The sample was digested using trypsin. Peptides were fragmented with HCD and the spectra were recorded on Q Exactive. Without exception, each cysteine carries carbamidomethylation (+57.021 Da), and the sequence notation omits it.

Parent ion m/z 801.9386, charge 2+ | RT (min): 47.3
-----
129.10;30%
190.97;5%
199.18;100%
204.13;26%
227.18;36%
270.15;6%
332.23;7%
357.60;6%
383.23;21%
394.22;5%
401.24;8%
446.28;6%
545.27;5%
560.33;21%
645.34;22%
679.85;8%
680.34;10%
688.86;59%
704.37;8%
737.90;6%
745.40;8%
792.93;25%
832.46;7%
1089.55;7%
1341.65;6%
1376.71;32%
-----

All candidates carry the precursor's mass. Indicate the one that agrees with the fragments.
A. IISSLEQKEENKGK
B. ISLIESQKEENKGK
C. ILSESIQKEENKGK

Choose A, IISSLEQKEENKGK. The matched b and y ions number 13 for A, 7 for B and 10 for C.

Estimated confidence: 0.99
Explained peaks: y1-H2O = 129.10, a2 = 199.18, y2 = 204.13, b2 = 227.18, y3 = 332.23, b4-H2O = 383.23, b4 = 401.24, y4 = 446.28, y9^2 = 545.27, y11^2 = 645.34, y12-H2O^2 = 679.85, y12-NH3^2 = 680.34, y12^2 = 688.86, y6 = 704.37, y13^2 = 745.40, precursor-H2O^2 = 792.93, y7 = 832.46, y9 = 1089.55, y12 = 1376.71